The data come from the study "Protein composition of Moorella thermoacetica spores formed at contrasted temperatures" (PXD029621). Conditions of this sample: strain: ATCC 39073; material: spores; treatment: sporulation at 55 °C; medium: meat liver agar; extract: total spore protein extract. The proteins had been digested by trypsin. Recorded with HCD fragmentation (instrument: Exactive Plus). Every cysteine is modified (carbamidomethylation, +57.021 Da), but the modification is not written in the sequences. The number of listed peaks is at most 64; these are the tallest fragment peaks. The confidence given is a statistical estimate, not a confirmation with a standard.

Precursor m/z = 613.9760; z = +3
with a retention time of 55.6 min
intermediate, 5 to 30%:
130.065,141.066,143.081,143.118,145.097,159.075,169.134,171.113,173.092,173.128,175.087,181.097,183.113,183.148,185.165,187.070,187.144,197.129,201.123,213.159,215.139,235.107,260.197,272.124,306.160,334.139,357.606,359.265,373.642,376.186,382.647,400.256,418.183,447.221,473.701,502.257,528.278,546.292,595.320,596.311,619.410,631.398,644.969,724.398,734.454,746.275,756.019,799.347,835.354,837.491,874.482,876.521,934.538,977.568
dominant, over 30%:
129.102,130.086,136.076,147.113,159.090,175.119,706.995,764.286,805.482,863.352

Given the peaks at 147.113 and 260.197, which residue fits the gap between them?
Between the peaks lies a gap of 113.084, matching leucine or isoleucine (L/I), for which the residue mass is 113.084.

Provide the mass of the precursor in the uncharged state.
The m/z less the proton mass (1.00728), all multiplied by 3, is 1838.906 Da.

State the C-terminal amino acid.
K (lysine).

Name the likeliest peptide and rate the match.
* M(ox)EDRESVTAADFIVIK (confident)

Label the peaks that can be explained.
* 147.113 = y1
* 260.197 = y2
* 359.265 = y3
* 619.410 = y5
* 734.454 = y6
* 805.482 = y7
* 876.521 = y8
* 977.568 = y9
* 764.286 = b6
* 382.647 = b6++
* 863.352 = b7
* 129.102 = y1-H2O
* 130.086 = y1-NH3
* 746.275 = b6-H2O
* 373.642 = b6-H2O++
* 473.701 = b8-H2O++
* 334.139 = int. ADF
* 376.186 = int. DFI
* 447.221 = int. ADFI